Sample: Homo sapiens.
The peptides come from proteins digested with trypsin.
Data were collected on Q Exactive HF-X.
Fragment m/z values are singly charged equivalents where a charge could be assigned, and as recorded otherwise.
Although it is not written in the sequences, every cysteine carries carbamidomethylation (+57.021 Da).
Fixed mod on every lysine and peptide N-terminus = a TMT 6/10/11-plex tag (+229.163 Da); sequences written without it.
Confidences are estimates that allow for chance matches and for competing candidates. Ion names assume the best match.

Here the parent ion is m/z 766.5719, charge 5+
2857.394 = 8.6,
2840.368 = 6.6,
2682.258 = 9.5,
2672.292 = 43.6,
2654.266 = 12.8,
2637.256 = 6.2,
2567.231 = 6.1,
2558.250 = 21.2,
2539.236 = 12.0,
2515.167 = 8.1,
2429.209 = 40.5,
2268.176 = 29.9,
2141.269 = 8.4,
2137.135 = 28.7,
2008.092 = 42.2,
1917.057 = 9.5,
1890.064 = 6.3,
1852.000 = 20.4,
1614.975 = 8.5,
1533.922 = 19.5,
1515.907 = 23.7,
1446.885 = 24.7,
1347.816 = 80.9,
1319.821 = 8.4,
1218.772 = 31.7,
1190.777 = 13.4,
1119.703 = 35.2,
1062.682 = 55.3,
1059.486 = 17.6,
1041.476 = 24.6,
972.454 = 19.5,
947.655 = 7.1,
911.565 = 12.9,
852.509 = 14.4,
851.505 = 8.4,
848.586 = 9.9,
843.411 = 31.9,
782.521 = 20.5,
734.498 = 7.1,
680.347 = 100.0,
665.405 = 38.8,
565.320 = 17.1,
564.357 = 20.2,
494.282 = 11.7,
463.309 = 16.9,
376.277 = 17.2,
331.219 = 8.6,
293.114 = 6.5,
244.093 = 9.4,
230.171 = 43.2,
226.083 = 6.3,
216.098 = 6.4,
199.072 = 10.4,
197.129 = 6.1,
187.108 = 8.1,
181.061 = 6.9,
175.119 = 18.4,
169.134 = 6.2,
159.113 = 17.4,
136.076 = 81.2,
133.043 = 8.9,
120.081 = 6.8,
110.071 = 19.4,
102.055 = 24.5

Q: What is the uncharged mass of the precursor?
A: 3827.823 Da, the result of (m/z minus 1.00728) times 5.

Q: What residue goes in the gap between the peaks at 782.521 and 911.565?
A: The gap equals 129.044 and corresponds to glutamate (E), which has a residue mass of 129.043.

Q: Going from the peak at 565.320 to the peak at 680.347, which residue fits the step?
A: The spacing of 115.027 matches aspartate (D), whose residue mass is 115.027.

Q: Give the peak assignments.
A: 175.119 y1+ | 782.521 y4+ | 911.565 y5+ | 1852.000 y10+ | 2008.092 y12+ | 2137.135 y13+ | 2268.176 y14+ | 2857.394 y19+ | 331.219 b1+ | 494.282 b2+ | 565.320 b3+ | 680.347 b4+ | 843.411 b5+ | 972.454 b6+ | 1059.486 b7+ | 2539.236 y16-H2O+ | 2654.266 y17-NH3+ | 2840.368 y19-NH3+ | 1041.476 b7-H2O+ | 159.113 internal-SV-CO | 187.108 internal-SV | 216.098 internal-NE-CO | 226.083 internal-NE-H2O | 244.093 internal-NE | 293.114 internal-YE | 102.055 imm E | 110.071 imm H | 133.043 imm C(cam) | 136.076 imm Y | 230.171 whole tag

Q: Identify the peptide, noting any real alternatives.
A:
1. TYADYESVNECMEGVCKMYEEHLKR | 0.99

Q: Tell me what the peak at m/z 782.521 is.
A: m/z 782.521 is labelled y4+, which refers to the last 4 residues (HLKR), charge 1+.

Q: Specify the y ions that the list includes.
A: y1, y4, y5, y10, y12, y13, y14 and y19.